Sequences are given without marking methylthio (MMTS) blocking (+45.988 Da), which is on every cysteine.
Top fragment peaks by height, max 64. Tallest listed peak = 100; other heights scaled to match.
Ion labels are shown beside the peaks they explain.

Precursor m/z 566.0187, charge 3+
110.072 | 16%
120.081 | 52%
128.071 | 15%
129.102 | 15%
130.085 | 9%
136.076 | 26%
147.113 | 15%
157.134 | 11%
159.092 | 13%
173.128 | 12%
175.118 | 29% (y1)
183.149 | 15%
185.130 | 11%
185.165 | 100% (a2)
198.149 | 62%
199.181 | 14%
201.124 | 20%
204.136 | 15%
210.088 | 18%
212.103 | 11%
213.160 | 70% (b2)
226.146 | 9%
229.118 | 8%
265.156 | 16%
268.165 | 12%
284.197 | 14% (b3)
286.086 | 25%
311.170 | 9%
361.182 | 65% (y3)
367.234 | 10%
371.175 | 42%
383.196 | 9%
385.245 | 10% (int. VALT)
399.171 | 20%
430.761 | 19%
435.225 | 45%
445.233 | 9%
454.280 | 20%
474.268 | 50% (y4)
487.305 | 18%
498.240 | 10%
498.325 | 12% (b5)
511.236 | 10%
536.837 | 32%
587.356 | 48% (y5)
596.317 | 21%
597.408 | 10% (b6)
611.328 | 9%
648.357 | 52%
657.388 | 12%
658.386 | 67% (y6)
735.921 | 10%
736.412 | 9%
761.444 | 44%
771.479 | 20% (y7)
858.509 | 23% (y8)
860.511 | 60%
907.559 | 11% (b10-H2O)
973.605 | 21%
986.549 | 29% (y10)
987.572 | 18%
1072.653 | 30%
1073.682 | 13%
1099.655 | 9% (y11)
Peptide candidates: {"LVALTVLGASLALLGER": 0.95}
Modifications: none
Theoretical neutral mass: 1695.0295 Da
Error: +2.8 ppm
Intensity explained: 37%
From protein: Serum paraoxonase/lactonase 3 (Pon3, Q68FP2)
Position in protein: 4-20
Measured neutral mass: 1695.034 Da
Stretches of unproven order: L1-V2, L4-T5, G8-A9, G15-E16

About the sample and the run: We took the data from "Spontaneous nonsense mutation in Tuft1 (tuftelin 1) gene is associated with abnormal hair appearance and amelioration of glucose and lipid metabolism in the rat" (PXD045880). The material is from Rattus norvegicus. Experimental condition: strain: BXH6 recombinant inbred; material: liver; genotype: Tuft1 nonsense mutant. The proteins had been digested by trypsin. How were the spectra acquired? On Orbitrap Exploris 480, using HCD.